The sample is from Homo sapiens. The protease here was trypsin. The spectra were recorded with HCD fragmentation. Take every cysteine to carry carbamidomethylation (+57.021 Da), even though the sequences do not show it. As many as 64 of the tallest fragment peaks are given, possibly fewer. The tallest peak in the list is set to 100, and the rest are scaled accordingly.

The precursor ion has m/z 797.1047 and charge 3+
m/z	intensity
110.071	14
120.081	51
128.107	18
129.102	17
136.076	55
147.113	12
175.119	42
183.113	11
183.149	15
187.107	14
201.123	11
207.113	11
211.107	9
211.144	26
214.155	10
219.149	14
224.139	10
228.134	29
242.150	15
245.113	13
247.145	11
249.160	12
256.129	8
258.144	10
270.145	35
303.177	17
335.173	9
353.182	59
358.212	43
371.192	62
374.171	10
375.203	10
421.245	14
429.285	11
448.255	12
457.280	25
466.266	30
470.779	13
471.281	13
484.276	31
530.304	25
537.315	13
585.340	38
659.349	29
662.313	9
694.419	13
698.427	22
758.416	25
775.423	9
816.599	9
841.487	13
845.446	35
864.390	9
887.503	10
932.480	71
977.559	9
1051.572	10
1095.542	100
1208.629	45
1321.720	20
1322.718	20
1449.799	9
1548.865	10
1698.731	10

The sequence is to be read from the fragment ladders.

Precursor: m/z 797.1047; charge: 3+; neutral mass: 2388.292 Da.

y series, read from the C-terminus, beginning at water plus a proton (19.018):
y1 175.119: +156.101 = R
y2 303.177: +128.058 = Q
y4 530.304: +227.127 = possibly A + R, or L/I + N, or Q + V (order not shown)
y5 659.349: +129.045 = E
y6 758.416: +99.067 = V
y7 845.446: +87.030 = S
y8 932.480: +87.034 = S
y9 1095.542: +163.062 = Y
y10 1208.629: +113.087 = L/I
y11 1321.720: +113.091 = L/I
End of the y ladder to MH+: 1067.58 = an open gap

b ladder from the N-terminus, baseline proton = 1.007:
b 270.145: +269.138 = an open gap
b 371.192: +101.047 = T
b 484.276: +113.084 = L/I
b 694.419: +210.143 = possibly L/I + P (order not shown)
b 841.487: +147.068 = F

Across the two ladders, b 841.487 to the complement of y 1321.720: 227.10 = an open gap

Together the steps give {269.138}TL{210.143}F{227.10}LLYSSVE{227.127}QR, with each open stretch written as its mass. Read L as L or I.

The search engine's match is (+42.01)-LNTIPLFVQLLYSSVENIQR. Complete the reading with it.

(+42.01)-LN accounts for the 269.138 gap (calc. 269.138).
PL accounts for the 210.143 gap (calc. 210.137).
VQ accounts for the 227.10 gap (calc. 227.127).
NI accounts for the 227.127 gap (calc. 227.127).
The peptide's calculated mass is 2388.305 Da.

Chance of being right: 90%
Explained peaks: immonium F = 120.081, a1+ = 128.107, immonium Y = 136.076, y1+ = 175.119, internal IP-CO = 183.149, internal SV = 187.107, internal IP = 211.144, internal FV-CO = 219.149, internal VQ = 228.134, a2+ = 242.150, internal FV = 247.145, b2+ = 270.145, y2+ = 303.177, b3-H2O+ = 353.182, internal PLF = 358.212, b3+ = 371.192, internal FVQ = 375.203, internal PLFV = 457.280, b4-H2O+ = 466.266, b4+ = 484.276, y4+ = 530.304, internal PLFVQ = 585.340, y5+ = 659.349, b6+ = 694.419, internal PLFVQL = 698.427, y6+ = 758.416, b7+ = 841.487, y7+ = 845.446, y8+ = 932.480, y9+ = 1095.542, y10+ = 1208.629, y11+ = 1321.720, y11+ isotope = 1322.718